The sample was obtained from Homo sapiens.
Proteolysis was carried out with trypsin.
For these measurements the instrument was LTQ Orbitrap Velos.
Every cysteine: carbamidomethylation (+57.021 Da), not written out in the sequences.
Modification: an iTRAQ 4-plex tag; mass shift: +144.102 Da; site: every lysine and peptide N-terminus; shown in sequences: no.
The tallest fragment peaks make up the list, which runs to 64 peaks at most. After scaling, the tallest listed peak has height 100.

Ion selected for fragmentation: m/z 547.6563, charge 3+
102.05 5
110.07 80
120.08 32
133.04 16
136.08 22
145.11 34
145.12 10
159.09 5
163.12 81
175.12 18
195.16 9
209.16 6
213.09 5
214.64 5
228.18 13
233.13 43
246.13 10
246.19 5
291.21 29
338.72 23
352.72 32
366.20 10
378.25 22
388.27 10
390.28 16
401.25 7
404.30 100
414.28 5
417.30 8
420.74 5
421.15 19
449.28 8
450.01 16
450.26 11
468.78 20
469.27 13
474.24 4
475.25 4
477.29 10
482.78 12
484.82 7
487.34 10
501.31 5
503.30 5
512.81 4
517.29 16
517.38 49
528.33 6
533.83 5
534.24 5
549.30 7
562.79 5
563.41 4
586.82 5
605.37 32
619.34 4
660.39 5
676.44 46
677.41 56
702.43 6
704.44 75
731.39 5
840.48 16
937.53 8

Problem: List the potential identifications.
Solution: KMGVPYCIIK
Match probability: 99%
Runners-up: none

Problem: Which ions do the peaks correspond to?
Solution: 133.04 = C(cam) immonium, 136.08 = Y immonium, 209.16 = b1++, 291.21 = y1+, 352.72 = b4++, 401.25 = b5++, 404.30 = y2+, 417.30 = b1+, 420.74 = y5++, 421.15 = int. PYC, 469.27 = y6++, 482.78 = b6++, 517.38 = y3+, 534.24 = int. PYCI, 562.79 = b7++, 605.37 = b3+, 619.34 = b8++, 660.39 = y4-NH3+, 676.44 = a4+, 677.41 = y4+, 704.44 = b4+, 840.48 = y5+, 937.53 = y6+

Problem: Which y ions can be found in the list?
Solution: y1, y2, y3, y4, y5 and y6.